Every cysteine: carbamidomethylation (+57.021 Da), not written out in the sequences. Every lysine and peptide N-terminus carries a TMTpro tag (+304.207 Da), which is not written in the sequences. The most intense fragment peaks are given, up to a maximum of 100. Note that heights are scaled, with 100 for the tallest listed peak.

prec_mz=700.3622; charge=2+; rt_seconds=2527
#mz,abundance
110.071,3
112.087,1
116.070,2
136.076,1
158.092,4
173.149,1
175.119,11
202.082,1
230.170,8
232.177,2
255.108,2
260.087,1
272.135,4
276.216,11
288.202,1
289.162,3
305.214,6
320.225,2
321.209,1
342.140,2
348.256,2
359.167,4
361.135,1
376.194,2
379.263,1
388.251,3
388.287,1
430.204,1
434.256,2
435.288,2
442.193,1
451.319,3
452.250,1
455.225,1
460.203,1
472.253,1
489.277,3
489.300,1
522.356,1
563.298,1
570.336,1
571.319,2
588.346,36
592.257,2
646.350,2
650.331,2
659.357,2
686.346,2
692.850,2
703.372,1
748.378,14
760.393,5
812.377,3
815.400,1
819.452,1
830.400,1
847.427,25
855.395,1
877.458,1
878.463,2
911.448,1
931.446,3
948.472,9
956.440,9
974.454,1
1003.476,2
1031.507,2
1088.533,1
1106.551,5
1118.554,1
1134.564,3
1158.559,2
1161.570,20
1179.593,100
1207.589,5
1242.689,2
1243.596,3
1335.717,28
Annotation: 112.09 imm R-NH3 | 158.09 y1-NH3 | 175.12 y1 | 260.09 int SGD | 272.14 y2-NH3 | 289.16 y2 | 305.21 cleaved tag | 359.17 y3-NH3 | 361.14 int TSGD | 376.19 y3 | 452.25 b1 | 472.25 y4-NH3 | 489.28 y4 | 489.30 b2-CH4SO | 570.34 y5-H2O | 571.32 y5-NH3 | 588.35 y5 | 686.35 y6-NH3 | 703.37 y6 | 748.38 b5-CH4SO | 760.39 y7 | 812.38 b5 | 830.40 y8-NH3 | 847.43 y8 | 911.45 b6 | 931.45 y9-NH3 | 948.47 y9 | 1207.59 b9-H2O
Putative peptide: M[Oxidation]TSGDVLSNR
Confidence: near certain, 99%
Backbone bonds with an ion: 9 of 9; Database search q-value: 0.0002; From protein: Golgi-resident adenosine 3',5'-bisphosphate 3'-phosphatase (Bpnt2, Q80V26); Species: Mus musculus; Order not fixed by the main ion series: none

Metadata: Sample source (organism): Mus musculus. Experimental condition: material: chondrocytes; extract: total protein (unenriched); fraction: 07. Protein cleavage by trypsin. Instrument of acquisition: Orbitrap Fusion Lumos.